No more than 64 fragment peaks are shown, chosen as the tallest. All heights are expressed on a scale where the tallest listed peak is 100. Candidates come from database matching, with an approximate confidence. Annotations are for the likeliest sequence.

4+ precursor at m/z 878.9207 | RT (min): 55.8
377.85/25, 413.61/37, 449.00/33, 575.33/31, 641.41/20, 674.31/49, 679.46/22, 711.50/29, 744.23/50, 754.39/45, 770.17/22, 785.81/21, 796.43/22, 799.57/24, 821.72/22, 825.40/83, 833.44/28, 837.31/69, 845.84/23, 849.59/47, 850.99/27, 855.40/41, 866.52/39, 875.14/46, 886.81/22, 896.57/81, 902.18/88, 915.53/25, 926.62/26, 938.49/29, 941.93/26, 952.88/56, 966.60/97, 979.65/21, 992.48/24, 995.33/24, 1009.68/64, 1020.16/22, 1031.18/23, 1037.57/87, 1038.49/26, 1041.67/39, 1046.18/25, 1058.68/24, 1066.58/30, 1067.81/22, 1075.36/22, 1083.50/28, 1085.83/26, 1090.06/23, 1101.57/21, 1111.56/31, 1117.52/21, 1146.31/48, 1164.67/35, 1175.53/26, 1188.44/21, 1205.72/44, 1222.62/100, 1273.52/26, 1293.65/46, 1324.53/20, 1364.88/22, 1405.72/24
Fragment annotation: 575.33 [y5]; 674.31 [y6]; 837.31 [y7]; 1037.57 [y9]; 1222.62 [y11]; 1293.65 [y12]; 711.50 [y14++]; 941.93 [y18++]; 641.41 [b6]; 754.39 [b7]; 377.85 [b7++]; 825.40 [b8]; 413.61 [b8++]; 896.57 [b9]; 449.00 [b9++]; 1009.68 [b10]; 1066.58 [b11]; 679.46 [b13++]; 744.23 [b14++]; 902.18 [b18++]; 966.60 [b19++]; 1075.36 [b21++]; 1146.31 [b23++]; 855.40 [b26+++]; 1111.56 [b33+++]; 992.48 [b10-NH3]; 1101.57 [b22-H2O++]; 1038.49 [y9 M+1]
Top hit: RAEINGLAALGKYEGSGDEC[+57.0215]GAAGQSLYVANHAY
Confidence: secure
Alternatives: none found
Modified residues: carbamidomethylation on C20
Elemental formula: C150H230N44O52S
Theoretical neutral mass: 3511.6426 Da
Protein: Fructose-bisphosphate aldolase (ALDOC, A0ABM5ENT0)
Taxon: Pogona vitticeps

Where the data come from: The sample originates from Pogona vitticeps. The protease here was trypsin. Source instrument: Orbitrap Fusion Lumos. Fragment masses are of low resolution, good to about 0.5 m/z.